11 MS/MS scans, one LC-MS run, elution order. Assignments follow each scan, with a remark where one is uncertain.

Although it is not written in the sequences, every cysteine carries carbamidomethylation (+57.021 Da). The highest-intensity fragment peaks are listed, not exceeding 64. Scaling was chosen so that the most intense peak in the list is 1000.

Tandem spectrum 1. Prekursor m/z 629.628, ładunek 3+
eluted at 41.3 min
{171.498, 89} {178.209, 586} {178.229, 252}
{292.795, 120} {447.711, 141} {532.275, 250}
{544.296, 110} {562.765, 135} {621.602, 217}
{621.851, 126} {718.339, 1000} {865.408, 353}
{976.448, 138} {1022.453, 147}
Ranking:
1) K[GG]YKDMNQFGEGEQAK (0.55)
2) KYK[GG]DMNQFGEGEQAK (0.35)
Ions assigned for the leading candidate: 532.28 (y5); 718.34 (y7); 865.41 (y8); 447.71 (b6 2+); 976.45 (y9-NH3)

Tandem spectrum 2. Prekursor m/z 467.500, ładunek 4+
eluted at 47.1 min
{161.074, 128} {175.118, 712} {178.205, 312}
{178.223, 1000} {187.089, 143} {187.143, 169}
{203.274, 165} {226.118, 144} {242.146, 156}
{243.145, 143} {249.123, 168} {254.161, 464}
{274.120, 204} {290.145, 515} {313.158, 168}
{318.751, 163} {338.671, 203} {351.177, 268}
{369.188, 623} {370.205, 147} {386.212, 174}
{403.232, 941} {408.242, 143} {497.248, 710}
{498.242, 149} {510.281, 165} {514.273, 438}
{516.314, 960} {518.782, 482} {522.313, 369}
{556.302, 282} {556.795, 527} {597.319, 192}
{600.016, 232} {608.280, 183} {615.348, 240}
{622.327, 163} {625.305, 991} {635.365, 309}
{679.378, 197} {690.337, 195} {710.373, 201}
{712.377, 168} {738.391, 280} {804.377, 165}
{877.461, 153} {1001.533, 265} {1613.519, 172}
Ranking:
1) RPDQQLQGEGK[GG]IIDR (0.99)
Mods: a diglycine remnant of ubiquitin on K11
Ions assigned: 175.12 (y1); 290.15 (y2); 403.23 (y3); 516.31 (y4); 408.24 (y6 2+); 1001.53 (y8); 254.16 (b2); 369.19 (b3); 497.25 (b4); 249.12 (b4 2+); 625.31 (b5); 313.16 (b5 2+); 738.39 (b6); 556.30 (y9-H2O 2+); 556.80 (y9-NH3 2+); 351.18 (b3-H2O); 608.28 (b5-NH3)

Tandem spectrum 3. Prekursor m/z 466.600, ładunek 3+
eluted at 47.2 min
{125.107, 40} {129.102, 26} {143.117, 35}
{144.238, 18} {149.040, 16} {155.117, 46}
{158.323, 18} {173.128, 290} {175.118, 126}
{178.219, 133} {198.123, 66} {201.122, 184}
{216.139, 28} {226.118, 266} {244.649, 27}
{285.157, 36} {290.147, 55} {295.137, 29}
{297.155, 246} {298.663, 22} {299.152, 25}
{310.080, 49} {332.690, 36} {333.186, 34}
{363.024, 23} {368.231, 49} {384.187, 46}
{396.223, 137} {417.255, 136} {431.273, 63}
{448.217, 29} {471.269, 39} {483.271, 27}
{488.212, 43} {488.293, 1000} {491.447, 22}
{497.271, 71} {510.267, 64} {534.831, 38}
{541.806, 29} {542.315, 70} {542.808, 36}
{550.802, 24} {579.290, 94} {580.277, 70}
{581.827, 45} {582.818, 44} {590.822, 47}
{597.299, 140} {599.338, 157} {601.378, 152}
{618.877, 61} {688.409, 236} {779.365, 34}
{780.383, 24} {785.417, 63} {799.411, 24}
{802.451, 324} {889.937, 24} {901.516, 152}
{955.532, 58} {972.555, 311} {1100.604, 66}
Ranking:
1) LSPQAVNSIAK[GG]R (0.99)
Mods: a diglycine remnant of ubiquitin on K11
Ions assigned: 175.12 (y1); 417.26 (y2); 488.29 (y3); 244.65 (y3 2+); 601.38 (y4); 688.41 (y5); 802.45 (y6); 901.52 (y7); 972.56 (y8); 1100.60 (y9); 599.34 (y10 2+); 201.12 (b2); 497.27 (b5); 471.27 (y3-NH3); 785.42 (y6-NH3); 955.53 (y8-NH3); 541.81 (y9-H2O 2+); 590.82 (y10-NH3 2+); 780.38 (b8-NH3); 173.13 (a2); 198.12 (int(PQ-CO)); 226.12 (int(PQ)); 285.16 (int(AVN)); 297.16 (int(PQA)); 384.19 (int(SPQA)); 396.22 (int(PQAV)); 510.27 (int(PQAVN)); 597.30 (int(PQAVNS))

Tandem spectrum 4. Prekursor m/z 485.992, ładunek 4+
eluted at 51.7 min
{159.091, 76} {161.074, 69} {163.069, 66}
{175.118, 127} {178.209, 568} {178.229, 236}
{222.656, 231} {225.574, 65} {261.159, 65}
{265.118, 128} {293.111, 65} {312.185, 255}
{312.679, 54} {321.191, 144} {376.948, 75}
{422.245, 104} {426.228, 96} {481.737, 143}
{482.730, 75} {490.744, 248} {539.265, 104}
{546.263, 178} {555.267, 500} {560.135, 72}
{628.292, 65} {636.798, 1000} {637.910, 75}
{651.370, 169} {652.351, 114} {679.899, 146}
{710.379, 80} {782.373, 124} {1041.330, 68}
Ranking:
1) QK[GG]QGIYEEYEDIRR (0.90)
Mods: a diglycine remnant of ubiquitin on K2
Ions assigned: 175.12 (y1); 222.66 (y3 2+); 426.23 (y6 2+); 490.74 (y7 2+); 555.27 (y8 2+); 636.80 (y9 2+); 546.26 (y8-H2O 2+); 628.29 (y9-NH3 2+); 539.27 (b4-NH3); 652.35 (b5-NH3); 481.74 (p-NH3 4+); 265.12 (int(YE-CO)); 293.11 (int(YE))

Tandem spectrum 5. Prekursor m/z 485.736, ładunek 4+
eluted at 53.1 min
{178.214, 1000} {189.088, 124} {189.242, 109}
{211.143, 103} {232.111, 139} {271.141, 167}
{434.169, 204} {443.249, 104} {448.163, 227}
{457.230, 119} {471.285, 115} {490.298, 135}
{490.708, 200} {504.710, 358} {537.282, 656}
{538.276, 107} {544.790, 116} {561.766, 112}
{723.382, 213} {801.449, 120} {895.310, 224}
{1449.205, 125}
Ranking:
1) CVDDHMHLIPTMTK[GG]K (0.50)
2) CVDDHMHLIPTMTKK[GG] (0.10)
3) another sequence or form (0.40)
Ions assigned for the leading candidate: 490.30 (y3); 895.31 (b7); 448.16 (b7 2+); 504.71 (b8 2+); 232.11 (a2)

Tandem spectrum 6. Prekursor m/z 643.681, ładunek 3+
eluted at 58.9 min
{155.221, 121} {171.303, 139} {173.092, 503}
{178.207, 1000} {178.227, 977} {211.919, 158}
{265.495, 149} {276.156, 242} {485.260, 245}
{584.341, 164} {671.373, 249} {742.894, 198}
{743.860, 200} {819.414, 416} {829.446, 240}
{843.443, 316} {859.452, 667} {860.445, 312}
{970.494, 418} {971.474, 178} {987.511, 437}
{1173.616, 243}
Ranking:
1) TAVK[GG]ELSVQNQDLIEK (0.90)
Mods: a diglycine remnant of ubiquitin on K4
Ions assigned: 276.16 (y2); 859.45 (y7); 987.51 (y8); 1173.62 (y10); 829.45 (y13 2+); 173.09 (b2); 843.44 (b7); 970.49 (y8-NH3); 485.26 (y8-H2O 2+); 584.34 (int(VK[GG]EL))

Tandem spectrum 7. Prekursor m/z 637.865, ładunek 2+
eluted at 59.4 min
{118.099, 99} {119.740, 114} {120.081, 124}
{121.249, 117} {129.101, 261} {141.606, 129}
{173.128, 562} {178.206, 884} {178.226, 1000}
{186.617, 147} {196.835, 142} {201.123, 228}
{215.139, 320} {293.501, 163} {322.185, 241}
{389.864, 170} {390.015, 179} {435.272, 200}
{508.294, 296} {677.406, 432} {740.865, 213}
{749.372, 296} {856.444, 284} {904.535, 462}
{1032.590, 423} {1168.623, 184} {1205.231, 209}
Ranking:
1) EIQNLK[GG]LFR (0.99)
Mods: a diglycine remnant of ubiquitin on K6
Ions assigned: 322.19 (y2); 435.27 (y3); 677.41 (y4); 904.54 (y6); 1032.59 (y7); 215.14 (a2); 120.08 (imm F)

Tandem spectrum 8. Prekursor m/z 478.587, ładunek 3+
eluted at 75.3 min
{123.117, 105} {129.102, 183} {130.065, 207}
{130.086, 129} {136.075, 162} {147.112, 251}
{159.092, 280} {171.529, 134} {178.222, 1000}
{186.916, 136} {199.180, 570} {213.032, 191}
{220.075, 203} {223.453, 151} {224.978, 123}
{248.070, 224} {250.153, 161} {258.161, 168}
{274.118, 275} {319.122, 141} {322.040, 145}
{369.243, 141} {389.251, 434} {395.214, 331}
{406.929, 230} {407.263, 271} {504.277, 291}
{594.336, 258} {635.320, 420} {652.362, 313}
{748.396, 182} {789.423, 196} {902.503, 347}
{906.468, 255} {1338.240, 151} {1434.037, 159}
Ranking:
1) LIDWSALMDK[GG]K (0.99)
Mods: a diglycine remnant of ubiquitin on K10
Ions assigned: 147.11 (y1); 389.25 (y2); 504.28 (y3); 635.32 (y4); 748.40 (y5); 906.47 (y7); 129.10 (y1-H2O); 130.09 (y1-NH3); 199.18 (a2); 159.09 (imm W)

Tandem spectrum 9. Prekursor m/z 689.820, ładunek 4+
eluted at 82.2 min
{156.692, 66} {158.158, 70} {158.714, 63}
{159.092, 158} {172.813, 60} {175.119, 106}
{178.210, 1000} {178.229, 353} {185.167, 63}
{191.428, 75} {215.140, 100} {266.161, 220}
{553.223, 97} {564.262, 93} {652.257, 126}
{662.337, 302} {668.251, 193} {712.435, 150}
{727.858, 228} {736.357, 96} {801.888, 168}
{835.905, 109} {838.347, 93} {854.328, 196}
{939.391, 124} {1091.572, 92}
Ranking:
1) HKPFVSHFM[Oxidation]PVMFSLTWDM[Oxidation]ACR (0.85)
2) HKPFVSHFMPVM[Oxidation]FSLTWDM[Oxidation]ACR (0.05)
Mods: oxidation on M9 and oxidation on M19
Ions assigned for the leading candidate: 175.12 (y1); 553.22 (y4); 668.25 (y5); 854.33 (y6); 266.16 (b2); 662.34 (b11 2+); 727.86 (b12 2+); 835.91 (b14-H2O 2+); 159.09 (imm W)

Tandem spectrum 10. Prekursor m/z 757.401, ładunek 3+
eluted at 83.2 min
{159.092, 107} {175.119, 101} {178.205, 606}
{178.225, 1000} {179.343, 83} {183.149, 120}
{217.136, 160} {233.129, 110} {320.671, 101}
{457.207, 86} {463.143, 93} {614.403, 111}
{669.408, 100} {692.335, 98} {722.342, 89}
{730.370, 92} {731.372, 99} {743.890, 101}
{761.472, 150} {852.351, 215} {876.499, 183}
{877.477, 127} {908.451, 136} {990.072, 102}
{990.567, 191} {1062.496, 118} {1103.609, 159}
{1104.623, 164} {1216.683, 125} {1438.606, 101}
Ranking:
1) MCGNVK[GG]HLIQVDFGVLAVR (0.90)
Mods: a diglycine remnant of ubiquitin on K6
Ions assigned: 175.12 (y1); 614.40 (y6); 761.47 (y7); 876.50 (y8); 1103.61 (y10); 1216.68 (y11); 990.07 (y17 2+); 463.14 (b4); 990.57 (y17 2+ isotope)

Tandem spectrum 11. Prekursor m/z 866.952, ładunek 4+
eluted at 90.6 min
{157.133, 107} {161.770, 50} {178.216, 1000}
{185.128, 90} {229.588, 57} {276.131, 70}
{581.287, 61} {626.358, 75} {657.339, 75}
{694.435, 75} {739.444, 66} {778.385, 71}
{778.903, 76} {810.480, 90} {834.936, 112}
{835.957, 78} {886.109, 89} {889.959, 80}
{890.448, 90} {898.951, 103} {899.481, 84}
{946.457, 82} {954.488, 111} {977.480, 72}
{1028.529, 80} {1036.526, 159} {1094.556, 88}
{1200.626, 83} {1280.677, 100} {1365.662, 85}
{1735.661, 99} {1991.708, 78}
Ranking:
1) AIVGK[GG]NLPDEEIFQQLNQLNSLHQETIMK (0.90)
Mods: a diglycine remnant of ubiquitin on K5
Ions assigned: 1200.63 (y10); 657.34 (y11 2+); 778.39 (y13 2+); 1036.53 (y17 2+); 185.13 (b2); 810.48 (b7); 834.94 (b14 2+); 898.95 (b15 2+); 954.49 (y16-NH3 2+); 889.96 (b15-H2O 2+); 890.45 (b15-NH3 2+); 157.13 (a2)

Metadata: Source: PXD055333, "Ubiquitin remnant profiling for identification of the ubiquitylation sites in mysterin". The sample was obtained from Homo sapiens. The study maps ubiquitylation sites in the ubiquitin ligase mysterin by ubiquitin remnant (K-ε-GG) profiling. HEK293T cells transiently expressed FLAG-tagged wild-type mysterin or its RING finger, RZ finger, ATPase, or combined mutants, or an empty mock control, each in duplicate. Peptides were generated by digestion with trypsin. Note that the data were acquired on Orbitrap Fusion Lumos with HCD fragmentation.